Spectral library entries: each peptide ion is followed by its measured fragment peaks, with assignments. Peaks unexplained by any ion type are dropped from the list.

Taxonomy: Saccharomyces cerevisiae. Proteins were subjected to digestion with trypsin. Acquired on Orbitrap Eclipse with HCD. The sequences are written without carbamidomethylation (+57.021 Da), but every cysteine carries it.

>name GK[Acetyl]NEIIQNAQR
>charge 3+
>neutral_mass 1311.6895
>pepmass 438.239
        MZ      Abund Annotation
================================
   126.092        999 imm. K(ac)-NH3
   158.093         80     y1-NH3
   175.119        643         y1
   228.135        159         b2
   286.153         59     y2-NH3
   303.178         58         y2
   342.178        114         b3
   374.215         85         y3
   471.222        220         b4
   488.258        297         y4
   599.291        207     y5-NH3
   616.316        334         y5
   729.400         78         y6
Certainty: high

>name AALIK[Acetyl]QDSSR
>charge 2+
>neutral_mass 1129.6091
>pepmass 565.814
        MZ      Abund Annotation
================================
   115.087         69         a2
   126.092        150 imm. K(ac)-NH3
   143.082         76         b2
   143.118         14 imm. K(ac)
   157.134         18 int(AL-CO)
   175.120         47         y1
   185.129         13    int(AL)
   199.181        122 int(LI-CO)
   227.176         25    int(LI)
   256.166        331         b3
   262.152         21         y2
   284.198         43 int(IK[Acetyl])
   299.173         33 int(K[Acetyl]Q)
   341.256         37         a4
   349.184        120         y3
   369.251         35         b4
   373.179         10   y6-NH3^2
   381.692        104       y6^2
   397.282         29 int(LIK[Acetyl])
   414.201         19 int(K[Acetyl]QD)
   429.722         15   y7-NH3^2
   438.234        106       y7^2
   464.211        150         y4
   494.776         56       y8^2
   530.298         11       y9^2
   574.260         28     y5-H2O
   575.245         38     y5-NH3
   592.270        433         y5
   744.365         16     y6-H2O
   745.351         37     y6-NH3
   762.376        999         y6
   857.449         17     y7-H2O
   858.440         20     y7-NH3
   875.460        466         y7
   988.544        144         y8
  1059.584         11         y9
Certainty: very high